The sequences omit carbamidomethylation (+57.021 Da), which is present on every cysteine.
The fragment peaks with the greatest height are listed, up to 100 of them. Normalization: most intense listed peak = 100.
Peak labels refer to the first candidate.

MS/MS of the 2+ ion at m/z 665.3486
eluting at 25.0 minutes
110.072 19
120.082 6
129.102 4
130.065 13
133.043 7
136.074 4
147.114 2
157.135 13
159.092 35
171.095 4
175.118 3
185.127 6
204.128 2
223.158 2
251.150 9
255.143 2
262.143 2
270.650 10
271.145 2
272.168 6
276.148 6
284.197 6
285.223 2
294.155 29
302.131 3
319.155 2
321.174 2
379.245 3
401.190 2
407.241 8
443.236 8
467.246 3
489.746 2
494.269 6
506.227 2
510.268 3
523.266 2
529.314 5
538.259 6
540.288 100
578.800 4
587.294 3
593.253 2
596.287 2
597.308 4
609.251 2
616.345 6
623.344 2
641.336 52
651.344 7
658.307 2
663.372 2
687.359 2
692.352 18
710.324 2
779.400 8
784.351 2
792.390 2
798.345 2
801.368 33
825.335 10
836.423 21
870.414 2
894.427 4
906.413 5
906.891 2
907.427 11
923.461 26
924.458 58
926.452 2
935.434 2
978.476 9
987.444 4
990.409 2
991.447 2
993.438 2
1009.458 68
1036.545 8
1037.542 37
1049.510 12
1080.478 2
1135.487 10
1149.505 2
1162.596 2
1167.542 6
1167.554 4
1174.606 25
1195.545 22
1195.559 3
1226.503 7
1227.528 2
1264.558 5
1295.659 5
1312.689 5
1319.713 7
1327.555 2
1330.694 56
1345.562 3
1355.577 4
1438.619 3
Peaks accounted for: 175.118 (y1), 529.314 (y5), 616.345 (y6), 779.400 (y7), 836.423 (y8), 923.461 (y9), 1036.545 (y10), 587.294 (y11^2+), 294.155 (b3), 407.241 (b4), 494.269 (b5), 276.148 (b6^2+), 510.268 (y10-NH3^2+), 578.800 (y11-NH3^2+), 129.102 (a2), 379.245 (a4), 110.072 (Imm-H), 136.074 (Imm-Y)
Match: GVHLSGYSPLGSR - high, 99%
Modified residues: none | Molecular formula: C58H92N18O18 | Error: -0.8 ppm | Bond coverage: 8 of 12 | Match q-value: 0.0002 | Neutral mass: 1328.683 Da | Order not shown by the fragments: G1-V2, P9-S12

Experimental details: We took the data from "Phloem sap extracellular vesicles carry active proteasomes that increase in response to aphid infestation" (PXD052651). The sample material stems from Cucumis melo var. momordica. Conditions of this sample: material: phloem sap extracellular vesicles. Digest: trypsin. These spectra were measured on TripleTOF 5600.